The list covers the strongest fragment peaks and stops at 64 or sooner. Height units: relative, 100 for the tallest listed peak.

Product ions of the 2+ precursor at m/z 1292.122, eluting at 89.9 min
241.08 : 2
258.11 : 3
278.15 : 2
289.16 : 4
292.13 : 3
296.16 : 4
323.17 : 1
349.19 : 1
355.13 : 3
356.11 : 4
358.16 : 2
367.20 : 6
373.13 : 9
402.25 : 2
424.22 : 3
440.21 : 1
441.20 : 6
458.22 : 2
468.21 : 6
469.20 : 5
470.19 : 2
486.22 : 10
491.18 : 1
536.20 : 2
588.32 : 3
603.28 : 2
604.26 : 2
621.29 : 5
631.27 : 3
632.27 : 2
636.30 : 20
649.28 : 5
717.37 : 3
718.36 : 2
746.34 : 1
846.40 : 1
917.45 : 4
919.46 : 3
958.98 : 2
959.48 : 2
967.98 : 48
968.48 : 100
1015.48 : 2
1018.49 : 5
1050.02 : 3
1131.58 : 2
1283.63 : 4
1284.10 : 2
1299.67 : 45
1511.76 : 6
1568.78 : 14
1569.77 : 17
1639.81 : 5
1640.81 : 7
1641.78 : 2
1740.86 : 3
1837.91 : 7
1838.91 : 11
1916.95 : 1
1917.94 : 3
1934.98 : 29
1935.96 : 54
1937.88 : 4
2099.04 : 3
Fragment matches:
m/z 241.08: b2-NH3
m/z 258.11: b2
m/z 278.15: internal-PPT-H2O
m/z 289.16: y3
m/z 296.16: internal-PPT
m/z 355.13: b3-H2O
m/z 356.11: b3-NH3
m/z 358.16: internal-EDL
m/z 367.20: internal-PPTA
m/z 373.13: b3
m/z 402.25: y4
m/z 424.22: internal-PPTAG
m/z 458.22: a4
m/z 468.21: b4-H2O
m/z 469.20: b4-NH3
m/z 486.22: b4
m/z 588.32: y5
m/z 621.29: a5
m/z 631.27: b5-H2O
m/z 632.27: b5-NH3
m/z 649.28: b5
m/z 717.37: y6
m/z 746.34: b6
m/z 917.45: y8
m/z 919.46: y18++
m/z 958.98: y19-H2O++
m/z 959.48: y19-NH3++
m/z 967.98: y19++
m/z 968.48: y19++ iso1
m/z 1015.48: b9
m/z 1018.49: y9
m/z 1131.58: y10
m/z 1299.67: y12
m/z 1511.76: y14
m/z 1568.78: y15
m/z 1569.77: y15 iso1
m/z 1639.81: y16
m/z 1640.81: y16 iso1
m/z 1740.86: y17
m/z 1837.91: y18
m/z 1838.91: y18 iso1
m/z 1916.95: y19-H2O
m/z 1917.94: y19-NH3
m/z 1934.98: y19
m/z 1935.96: y19 iso1
What it could be:
1. QEDLYPPTAGPDPALTAEEWLGGR: 99%
Chemical formula: C115H171N29O39
Explained intensity: 88%
Bond coverage: 17 of 23
Source protein: Coronin-1A (CORO1A, P31146)
Position in protein: 360-383
Organism: Homo sapiens
Residues whose order the peaks leave open: Q1-E2, P11-D12, P13-A14, A17-E18, G22-R24

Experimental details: Species sampled: Homo sapiens. Conditions of this sample: material: lung tissue; clinical group: lung adenocarcinoma tumor; method: nanoLC-MS/MS, Q Exactive Plus, data-dependent, label-free. Note that fragmentation was by HCD.